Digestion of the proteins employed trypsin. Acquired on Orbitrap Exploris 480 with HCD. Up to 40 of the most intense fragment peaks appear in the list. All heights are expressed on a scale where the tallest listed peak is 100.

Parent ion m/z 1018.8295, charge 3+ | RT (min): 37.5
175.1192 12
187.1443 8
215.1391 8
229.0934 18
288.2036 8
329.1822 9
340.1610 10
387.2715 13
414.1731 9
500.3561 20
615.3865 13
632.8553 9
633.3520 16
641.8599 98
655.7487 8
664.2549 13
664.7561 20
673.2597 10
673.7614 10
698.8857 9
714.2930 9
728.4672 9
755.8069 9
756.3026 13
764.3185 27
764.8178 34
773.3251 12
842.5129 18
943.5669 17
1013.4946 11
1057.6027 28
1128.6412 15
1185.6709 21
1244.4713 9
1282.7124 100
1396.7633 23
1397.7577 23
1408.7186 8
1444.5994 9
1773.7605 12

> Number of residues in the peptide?
Number of residues: 27.

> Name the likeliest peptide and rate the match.
NNNADDWHNYTVTLNPGANTNLDIVIR (prob. 0.99)

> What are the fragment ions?
- y1, 175.1192
- int. TL-28, 187.1443
- int. TL, 215.1391
- b2, 229.0934
- y2, 288.2036
- int. TLN, 329.1822
- int. NPGA, 340.1610
- y3, 387.2715
- b4, 414.1731
- y4, 500.3561
- y5, 615.3865
- y12-18^2, 632.8553
- y12-17^2, 633.3520
- y12^2, 641.8599
- b11-18^2, 664.2549
- b11-17^2, 664.7561
- b11^2, 673.2597
- b11^2 13C, 673.7614
- y13^2, 698.8857
- b12-17^2, 714.2930
- y6, 728.4672
- b13-18^2, 764.3185
- b13-17^2, 764.8178
- b13^2, 773.3251
- y7, 842.5129
- y8, 943.5669
- y9, 1057.6027
- y10, 1128.6412
- y11, 1185.6709
- b10, 1244.4713
- y12, 1282.7124
- y13, 1396.7633
- y13 13C, 1397.7577
- b12, 1444.5994

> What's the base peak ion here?
m/z 1282.7124 is assigned as y12, that is, the last 12 residues (PGANTNLDIVIR), charge 1+.

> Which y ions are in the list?
y1, y2, y3, y4, y5, y6, y7, y8, y9, y10, y11, y12 and y13.